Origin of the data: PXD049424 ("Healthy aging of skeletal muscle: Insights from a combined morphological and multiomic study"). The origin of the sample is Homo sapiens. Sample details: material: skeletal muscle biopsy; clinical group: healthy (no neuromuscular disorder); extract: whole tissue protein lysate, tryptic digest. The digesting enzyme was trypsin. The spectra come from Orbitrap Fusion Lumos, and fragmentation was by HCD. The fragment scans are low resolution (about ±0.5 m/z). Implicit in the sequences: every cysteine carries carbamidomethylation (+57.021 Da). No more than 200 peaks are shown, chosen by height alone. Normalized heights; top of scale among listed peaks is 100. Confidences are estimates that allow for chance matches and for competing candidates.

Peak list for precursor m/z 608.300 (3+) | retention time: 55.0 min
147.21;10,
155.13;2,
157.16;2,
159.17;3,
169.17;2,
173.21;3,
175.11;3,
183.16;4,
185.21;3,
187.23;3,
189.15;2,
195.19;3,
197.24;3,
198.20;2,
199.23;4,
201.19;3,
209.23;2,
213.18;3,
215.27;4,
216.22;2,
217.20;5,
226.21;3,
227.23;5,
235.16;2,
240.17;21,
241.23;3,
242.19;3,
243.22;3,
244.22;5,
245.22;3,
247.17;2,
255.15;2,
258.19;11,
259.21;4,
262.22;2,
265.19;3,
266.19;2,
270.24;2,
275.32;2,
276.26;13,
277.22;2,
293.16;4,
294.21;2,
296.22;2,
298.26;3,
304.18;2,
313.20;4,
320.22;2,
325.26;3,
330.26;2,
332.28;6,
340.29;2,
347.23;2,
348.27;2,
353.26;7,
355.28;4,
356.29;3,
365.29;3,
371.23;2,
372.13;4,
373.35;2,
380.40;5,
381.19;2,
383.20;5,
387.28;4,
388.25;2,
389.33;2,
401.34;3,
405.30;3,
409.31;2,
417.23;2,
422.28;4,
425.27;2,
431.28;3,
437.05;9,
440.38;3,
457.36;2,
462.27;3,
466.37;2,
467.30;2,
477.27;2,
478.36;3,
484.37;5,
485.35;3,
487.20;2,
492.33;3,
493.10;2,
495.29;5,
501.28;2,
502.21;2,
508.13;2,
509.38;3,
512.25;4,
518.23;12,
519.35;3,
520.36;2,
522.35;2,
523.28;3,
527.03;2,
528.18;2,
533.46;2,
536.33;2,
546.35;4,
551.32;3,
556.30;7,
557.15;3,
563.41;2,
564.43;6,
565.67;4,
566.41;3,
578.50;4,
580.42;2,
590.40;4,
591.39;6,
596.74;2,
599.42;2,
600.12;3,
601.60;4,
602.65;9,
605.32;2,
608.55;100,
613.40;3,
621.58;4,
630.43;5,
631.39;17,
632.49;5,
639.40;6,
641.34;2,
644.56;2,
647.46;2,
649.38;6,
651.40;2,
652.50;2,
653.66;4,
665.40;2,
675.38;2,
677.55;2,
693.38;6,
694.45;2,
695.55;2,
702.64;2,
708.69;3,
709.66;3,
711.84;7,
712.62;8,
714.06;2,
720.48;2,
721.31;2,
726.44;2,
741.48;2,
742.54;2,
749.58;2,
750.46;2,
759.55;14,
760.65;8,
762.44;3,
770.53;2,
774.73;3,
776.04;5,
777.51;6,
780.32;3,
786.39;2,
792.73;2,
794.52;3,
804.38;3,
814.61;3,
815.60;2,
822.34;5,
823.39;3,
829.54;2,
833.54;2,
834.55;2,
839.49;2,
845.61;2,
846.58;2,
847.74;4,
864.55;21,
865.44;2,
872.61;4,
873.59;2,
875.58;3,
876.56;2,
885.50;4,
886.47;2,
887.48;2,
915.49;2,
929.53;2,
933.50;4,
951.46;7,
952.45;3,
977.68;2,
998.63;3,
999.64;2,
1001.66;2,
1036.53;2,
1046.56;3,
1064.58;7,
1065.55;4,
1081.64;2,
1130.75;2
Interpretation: (+27.99)-EDKYEEEIKLLEEK (0.85)
Modifications: formylation on the N-terminus | Elemental formula: C80H127N17O31 | Calculated monoisotopic mass: 1821.8884 Da | Share of listed intensity explained: 23% | From protein: Tropomyosin beta chain (TPM2, P07951) | Protein's organism: Homo sapiens | Observed mass: 1821.878 Da | Residues the ladder does not order: none
Annotated peaks: y5 = 631.39 | y6 = 759.55 | y2 = 276.26 | y2-H2O = 258.19 | y1 = 147.21 | y7^2 = 437.05 | p-H2O^3 = 602.65 | y6 iso1 = 760.65 | b7 = 951.46 | y11^2 = 711.84 | b8 = 1064.58 | y13^3 = 556.30 | b5 = 693.38 | b6 = 822.34 | y5 iso1 = 632.49 | y12^2 = 776.04 | y10^2 = 630.43 | b8 iso1 = 1065.55 | b4-H2O = 546.35 | y7 = 872.61 | b7 iso1 = 952.45 | y3 = 405.30 | b6-H2O = 804.38 | b3 = 401.34 | b6 iso1 = 823.39 | b2-H2O = 255.15 | b5 iso1 = 694.45 | y13^2 = 833.54 | y7 iso1 = 873.59 | b5-H2O = 675.38 | y9 = 1130.75 | y8 = 1001.66